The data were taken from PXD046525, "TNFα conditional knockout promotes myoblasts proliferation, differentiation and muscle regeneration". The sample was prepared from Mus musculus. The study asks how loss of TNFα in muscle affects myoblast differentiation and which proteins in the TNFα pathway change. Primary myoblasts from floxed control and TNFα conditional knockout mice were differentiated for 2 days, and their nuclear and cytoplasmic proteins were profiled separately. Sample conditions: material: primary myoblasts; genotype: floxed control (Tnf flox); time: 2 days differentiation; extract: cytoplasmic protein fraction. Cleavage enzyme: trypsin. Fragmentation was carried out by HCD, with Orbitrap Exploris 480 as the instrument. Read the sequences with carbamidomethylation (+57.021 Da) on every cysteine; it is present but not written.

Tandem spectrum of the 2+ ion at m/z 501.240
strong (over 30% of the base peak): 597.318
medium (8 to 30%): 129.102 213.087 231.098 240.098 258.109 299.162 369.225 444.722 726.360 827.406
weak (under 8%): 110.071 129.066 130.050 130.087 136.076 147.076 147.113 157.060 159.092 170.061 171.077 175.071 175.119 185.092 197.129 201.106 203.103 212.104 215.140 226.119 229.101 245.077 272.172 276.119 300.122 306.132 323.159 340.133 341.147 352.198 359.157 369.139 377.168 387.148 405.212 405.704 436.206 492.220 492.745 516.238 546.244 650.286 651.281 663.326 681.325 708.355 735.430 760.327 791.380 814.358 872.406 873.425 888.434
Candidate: SSTEPMPPR
Certainty: almost certain, 99%
Could also be: n/a
Modifications: none; Formula: C41H68N12O15S; Bonds covered: 6 of 8; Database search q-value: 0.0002; Protein match: Endosialin (Cd248, Q91V98); Protein positions: 744-752; Stretches of unproven order: P5-M6
Peak identities: a2 at 147.076, b2-H2O at 157.060, b2 at 175.071, y1 at 175.119, int PM-CO at 201.106, int TE-CO at 203.103, int TE-H2O at 213.087, int PM at 229.101, int TE at 231.098, b3-H2O at 258.109, y2 at 272.172, b3 at 276.119, y5++ at 299.162, y3-NH3 at 352.198, y3 at 369.225, b4-H2O at 387.148, y5 at 597.318, y6-H2O at 708.355, y6 at 726.360, y7 at 827.406